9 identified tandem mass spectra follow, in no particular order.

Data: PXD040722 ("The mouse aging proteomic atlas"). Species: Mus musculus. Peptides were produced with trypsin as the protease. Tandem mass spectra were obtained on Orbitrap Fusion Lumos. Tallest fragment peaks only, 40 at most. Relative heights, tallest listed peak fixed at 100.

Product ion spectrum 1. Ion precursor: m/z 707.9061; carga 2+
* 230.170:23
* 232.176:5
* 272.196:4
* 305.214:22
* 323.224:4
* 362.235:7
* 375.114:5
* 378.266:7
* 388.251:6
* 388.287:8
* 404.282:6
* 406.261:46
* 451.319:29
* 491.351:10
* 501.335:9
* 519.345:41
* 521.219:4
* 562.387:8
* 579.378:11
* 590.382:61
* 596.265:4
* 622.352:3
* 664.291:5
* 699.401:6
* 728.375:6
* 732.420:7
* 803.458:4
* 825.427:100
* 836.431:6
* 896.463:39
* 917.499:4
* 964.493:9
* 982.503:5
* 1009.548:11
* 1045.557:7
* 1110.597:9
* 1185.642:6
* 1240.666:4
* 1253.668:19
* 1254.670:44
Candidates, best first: {"[+304.2071]-TIAPC[+45.9877]QK[+304.2071]": "very likely"}
Peak assignments: 305.214 (intact tag), 375.114 (int(PC[+45.9877]Q)), 378.266 (a1), 406.261 (b1), 451.319 (y1), 491.351 (a2), 501.335 (b2-18), 519.345 (b2), 562.387 (a3), 579.378 (y2), 590.382 (b3), 728.375 (y3), 825.427 (y4), 836.431 (b5), 896.463 (y5), 964.493 (b6), 1009.548 (y6)

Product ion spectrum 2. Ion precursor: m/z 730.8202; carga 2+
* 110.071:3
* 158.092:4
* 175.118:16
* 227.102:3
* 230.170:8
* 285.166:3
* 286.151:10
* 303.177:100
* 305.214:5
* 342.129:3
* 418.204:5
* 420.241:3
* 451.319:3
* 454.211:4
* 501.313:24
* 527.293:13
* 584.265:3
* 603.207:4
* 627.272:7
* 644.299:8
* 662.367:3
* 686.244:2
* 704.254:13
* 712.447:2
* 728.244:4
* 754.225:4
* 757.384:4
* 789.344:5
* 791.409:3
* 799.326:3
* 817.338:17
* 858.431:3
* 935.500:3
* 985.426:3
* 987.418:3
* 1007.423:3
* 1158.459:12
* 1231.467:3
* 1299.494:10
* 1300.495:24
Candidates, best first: {"[+304.2071]-C[+45.9877]C[+45.9877]TLPEDQR": "very likely"}
Peak assignments: 158.092 (y1-17), 175.118 (y1), 227.102 (int(PE)), 285.166 (y2-18), 286.151 (y2-17), 303.177 (y2), 305.214 (intact tag), 342.129 (int(PED)), 418.204 (y3), 454.211 (b1), 603.207 (b2), 627.272 (y5-17), 644.299 (y5), 686.244 (b3-18), 704.254 (b3), 757.384 (y6), 789.344 (a4), 799.326 (b4-18), 817.338 (b4), 858.431 (y7), 1007.423 (y8), 1158.459 (b7)

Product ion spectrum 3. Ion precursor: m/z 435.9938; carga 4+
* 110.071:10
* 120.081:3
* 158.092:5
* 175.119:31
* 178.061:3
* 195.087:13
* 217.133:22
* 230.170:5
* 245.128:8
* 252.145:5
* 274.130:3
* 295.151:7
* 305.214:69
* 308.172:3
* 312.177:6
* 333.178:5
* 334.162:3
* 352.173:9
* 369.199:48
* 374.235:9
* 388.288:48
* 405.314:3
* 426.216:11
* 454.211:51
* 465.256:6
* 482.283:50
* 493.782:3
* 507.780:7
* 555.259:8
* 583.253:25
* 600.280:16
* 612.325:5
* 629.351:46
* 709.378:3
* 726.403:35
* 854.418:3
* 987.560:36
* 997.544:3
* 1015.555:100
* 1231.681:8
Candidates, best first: {"[+304.2071]-C[+45.9877]EK[+304.2071]PFLGHR": "very likely"}
Peak assignments: 110.071 (immonium H), 120.081 (immonium F), 158.092 (y1-17), 175.119 (y1), 195.087 (int(GH)), 217.133 (int(PF-28)), 245.128 (int(PF)), 295.151 (y2-17), 305.214 (intact tag), 308.172 (int(LGH)), 312.177 (y2), 352.173 (y3-17), 369.199 (y3), 426.216 (a1), 454.211 (b1), 465.256 (y4-17), 482.283 (y4), 555.259 (a2), 583.253 (b2), 612.325 (y5-17), 629.351 (y5), 709.378 (y6-17), 726.403 (y6), 987.560 (a3), 997.544 (b3-18), 1015.555 (b3)

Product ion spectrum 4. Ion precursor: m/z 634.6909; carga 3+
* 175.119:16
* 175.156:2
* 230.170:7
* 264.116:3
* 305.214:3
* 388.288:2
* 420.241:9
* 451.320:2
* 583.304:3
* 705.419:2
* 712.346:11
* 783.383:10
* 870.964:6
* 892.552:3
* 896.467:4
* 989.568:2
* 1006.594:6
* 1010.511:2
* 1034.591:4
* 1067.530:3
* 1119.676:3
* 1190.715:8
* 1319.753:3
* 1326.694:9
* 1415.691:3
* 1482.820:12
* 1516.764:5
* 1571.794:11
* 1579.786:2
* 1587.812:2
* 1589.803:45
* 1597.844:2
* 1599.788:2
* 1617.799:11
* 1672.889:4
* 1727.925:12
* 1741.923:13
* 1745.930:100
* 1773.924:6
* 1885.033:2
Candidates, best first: {"[TMTpro]-DYEALNGLK[TMTpro]DR": "near certain"}
PTMs: a TMTpro tag on the N-terminus and a TMTpro tag on K9
Calculated mass: 1901.0504 Da
Bonds covered: 8 of 10
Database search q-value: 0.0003
Stretches of unproven order: L8-D10
Peak assignments: 175.119 (y1), 305.214 (intact tag), 420.241 (b1), 583.304 (b2), 705.419 (y3-17), 712.346 (b3), 783.383 (b4), 892.552 (y5), 896.467 (b5), 989.568 (y6-17), 1006.594 (y6), 1010.511 (b6), 1067.530 (b7), 1119.676 (y7), 1190.715 (y8), 1319.753 (y9), 1482.820 (y10)

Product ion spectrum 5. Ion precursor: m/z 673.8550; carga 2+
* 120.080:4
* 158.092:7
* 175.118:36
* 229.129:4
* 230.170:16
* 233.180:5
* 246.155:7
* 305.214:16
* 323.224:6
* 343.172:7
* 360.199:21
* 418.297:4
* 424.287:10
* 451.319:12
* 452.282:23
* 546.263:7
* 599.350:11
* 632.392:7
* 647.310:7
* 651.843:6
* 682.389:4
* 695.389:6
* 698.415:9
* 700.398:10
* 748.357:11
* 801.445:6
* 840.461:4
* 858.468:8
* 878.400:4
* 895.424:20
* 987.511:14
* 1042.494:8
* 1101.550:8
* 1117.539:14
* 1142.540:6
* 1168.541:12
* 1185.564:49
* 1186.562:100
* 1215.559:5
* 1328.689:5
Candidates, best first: {"[TMTpro]-FFTTGENAR": "near certain"}
PTMs: a TMTpro tag on the N-terminus
Calculated mass: 1345.6951 Da
Bonds covered: 8 of 8
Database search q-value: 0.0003
Stretches of unproven order: none
Peak assignments: 120.080 (immonium F), 158.092 (y1-17), 175.118 (y1), 229.129 (y2-17), 246.155 (y2), 305.214 (intact tag), 343.172 (y3-17), 360.199 (y3), 424.287 (a1), 452.282 (b1), 546.263 (y5), 599.350 (b2), 647.310 (y6), 682.389 (b3-18), 700.398 (b3), 748.357 (y7), 801.445 (b4), 840.461 (b5-18), 858.468 (b5), 878.400 (y8-17), 895.424 (y8), 987.511 (b6), 1101.550 (b7)

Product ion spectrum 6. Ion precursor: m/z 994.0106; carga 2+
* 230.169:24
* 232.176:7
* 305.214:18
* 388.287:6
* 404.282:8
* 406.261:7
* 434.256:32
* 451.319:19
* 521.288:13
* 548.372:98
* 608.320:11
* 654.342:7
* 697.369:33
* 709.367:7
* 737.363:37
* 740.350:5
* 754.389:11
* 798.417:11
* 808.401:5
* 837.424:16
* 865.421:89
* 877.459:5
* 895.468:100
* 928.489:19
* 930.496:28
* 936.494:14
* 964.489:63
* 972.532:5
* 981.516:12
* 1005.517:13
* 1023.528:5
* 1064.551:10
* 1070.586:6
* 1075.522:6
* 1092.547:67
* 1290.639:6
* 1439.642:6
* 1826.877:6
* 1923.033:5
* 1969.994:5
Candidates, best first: {"[+304.2071]-ESSEQVQPTC[+45.9877]PK[+304.2071]": "very likely"}
Peak assignments: 305.214 (intact tag), 406.261 (a1), 434.256 (b1), 451.319 (y1), 521.288 (b2), 548.372 (y2), 608.320 (b3), 697.369 (y3), 709.367 (a4), 737.363 (b4), 798.417 (y4), 837.424 (a5), 865.421 (b5), 877.459 (y5-18), 895.468 (y5), 936.494 (a6), 964.489 (b6), 1005.517 (y6-18), 1023.528 (y6), 1064.551 (a7), 1075.522 (b7-17), 1092.547 (b7), 1290.639 (b9), 1439.642 (b10)

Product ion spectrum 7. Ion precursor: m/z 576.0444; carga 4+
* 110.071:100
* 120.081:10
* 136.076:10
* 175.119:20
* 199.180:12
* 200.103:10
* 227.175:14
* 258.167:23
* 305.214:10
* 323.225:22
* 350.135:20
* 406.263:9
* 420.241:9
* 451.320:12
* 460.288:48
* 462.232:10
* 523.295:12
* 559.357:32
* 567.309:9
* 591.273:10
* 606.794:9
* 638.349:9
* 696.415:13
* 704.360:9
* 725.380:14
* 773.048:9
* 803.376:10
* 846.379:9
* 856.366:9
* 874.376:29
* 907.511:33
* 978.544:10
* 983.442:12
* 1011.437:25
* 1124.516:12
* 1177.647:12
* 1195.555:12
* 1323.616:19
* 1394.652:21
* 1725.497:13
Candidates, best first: {"[+304.2071]-DFASC[+45.9877]HLAQAPNHVVVSR": "very likely"}
Peak assignments: 110.071 (immonium H), 120.081 (immonium F), 175.119 (y1), 200.103 (int(AQ)), 305.214 (intact tag), 420.241 (b1), 460.288 (y4), 559.357 (y5), 567.309 (b2), 638.349 (b3), 696.415 (y6), 725.380 (b4), 803.376 (b12(2+)), 846.379 (a5), 856.366 (b5-18), 874.376 (b5), 907.511 (y8), 978.544 (y9), 983.442 (a6), 1011.437 (b6), 1124.516 (b7), 1177.647 (y11), 1195.555 (b8), 1323.616 (b9), 1394.652 (b10)

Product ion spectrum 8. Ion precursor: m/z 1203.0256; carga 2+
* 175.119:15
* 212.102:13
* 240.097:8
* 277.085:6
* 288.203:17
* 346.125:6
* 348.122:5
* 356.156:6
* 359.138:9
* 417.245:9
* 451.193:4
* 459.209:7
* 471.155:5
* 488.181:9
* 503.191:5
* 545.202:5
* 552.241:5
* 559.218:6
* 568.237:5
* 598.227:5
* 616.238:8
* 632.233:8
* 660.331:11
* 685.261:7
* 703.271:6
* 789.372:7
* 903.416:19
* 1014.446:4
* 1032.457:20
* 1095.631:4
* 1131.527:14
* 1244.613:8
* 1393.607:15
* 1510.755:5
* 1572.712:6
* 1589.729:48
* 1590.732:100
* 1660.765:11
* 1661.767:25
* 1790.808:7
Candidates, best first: {"[+42.0106]-ASGPNM[+15.9949]EAPVC[+45.9877]LVENENEELR": "very likely"}
Peak assignments: 175.119 (y1), 212.102 (int(PN)), 240.097 (b3-18), 277.085 (int(M[+15.9949]E)), 288.203 (y2), 346.125 (int(PVC[+45.9877])), 348.122 (int(M[+15.9949]EA)), 356.156 (int(SGPN)), 359.138 (int(PNM[+15.9949])), 417.245 (y3), 451.193 (b5-18), 459.209 (int(PVC[+45.9877]L)), 488.181 (int(PNM[+15.9949]E)), 552.241 (b6-64), 559.218 (int(PNM[+15.9949]EA)), 598.227 (b6-18), 616.238 (b6), 660.331 (y5), 789.372 (y6), 903.416 (y7), 1014.446 (y8-18), 1032.457 (y8), 1131.527 (y9), 1244.613 (y10), 1393.607 (y11), 1572.712 (y13-17), 1589.729 (y13), 1660.765 (y14)

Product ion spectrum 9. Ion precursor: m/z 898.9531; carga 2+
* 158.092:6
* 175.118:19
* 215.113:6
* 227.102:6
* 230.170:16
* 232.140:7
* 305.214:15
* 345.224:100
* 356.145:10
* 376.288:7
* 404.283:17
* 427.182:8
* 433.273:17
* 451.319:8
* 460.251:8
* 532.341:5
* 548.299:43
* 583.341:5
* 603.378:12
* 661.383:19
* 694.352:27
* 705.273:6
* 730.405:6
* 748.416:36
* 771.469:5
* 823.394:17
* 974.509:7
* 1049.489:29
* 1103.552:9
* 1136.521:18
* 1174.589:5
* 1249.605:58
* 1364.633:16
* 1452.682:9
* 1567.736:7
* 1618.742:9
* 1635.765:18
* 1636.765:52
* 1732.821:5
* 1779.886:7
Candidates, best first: {"[TMTpro]-QDLSPEEAYDLGR": "near certain"}
PTMs: a TMTpro tag on the N-terminus
Calculated mass: 1795.8913 Da
Bonds covered: 11 of 12
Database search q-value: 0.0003
Stretches of unproven order: P5-E6
Peak assignments: 158.092 (y1-17), 175.118 (y1), 215.113 (y2-17), 227.102 (int(PE)), 232.140 (y2), 305.214 (intact tag), 345.224 (y3), 356.145 (int(PEE)), 427.182 (int(PEEA)), 433.273 (b1), 460.251 (y4), 548.299 (b2), 661.383 (b3), 694.352 (y6), 705.273 (int(PEEAYD)), 730.405 (b4-18), 748.416 (b4), 823.394 (y7), 974.509 (b6), 1049.489 (y9), 1103.552 (b7), 1136.521 (y10), 1174.589 (b8), 1249.605 (y11), 1364.633 (y12), 1452.682 (b10)